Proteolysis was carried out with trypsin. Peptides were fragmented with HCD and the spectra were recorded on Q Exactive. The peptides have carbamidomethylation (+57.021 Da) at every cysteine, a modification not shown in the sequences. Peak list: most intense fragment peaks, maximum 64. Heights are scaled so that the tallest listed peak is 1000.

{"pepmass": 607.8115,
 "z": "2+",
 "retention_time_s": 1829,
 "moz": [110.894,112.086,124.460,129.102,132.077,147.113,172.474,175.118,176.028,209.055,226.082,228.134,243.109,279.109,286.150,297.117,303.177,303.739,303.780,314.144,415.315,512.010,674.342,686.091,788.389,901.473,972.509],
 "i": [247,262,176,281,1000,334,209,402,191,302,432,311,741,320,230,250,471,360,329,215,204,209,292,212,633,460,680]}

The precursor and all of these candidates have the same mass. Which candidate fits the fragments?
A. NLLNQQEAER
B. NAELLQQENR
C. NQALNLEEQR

NQALNLEEQR, labeled C.

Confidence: secure
Peaks accounted for:
- imm(R-NH3), 112.086
- y(1), 175.118
- b(2)-NH3, 226.082
- internal-LN, 228.134
- b(2), 243.109
- a(3), 286.150
- b(3)-NH3, 297.117
- y(2), 303.177
- b(3), 314.144
- y(5), 674.342
- y(6), 788.389
- y(7), 901.473
- y(8), 972.509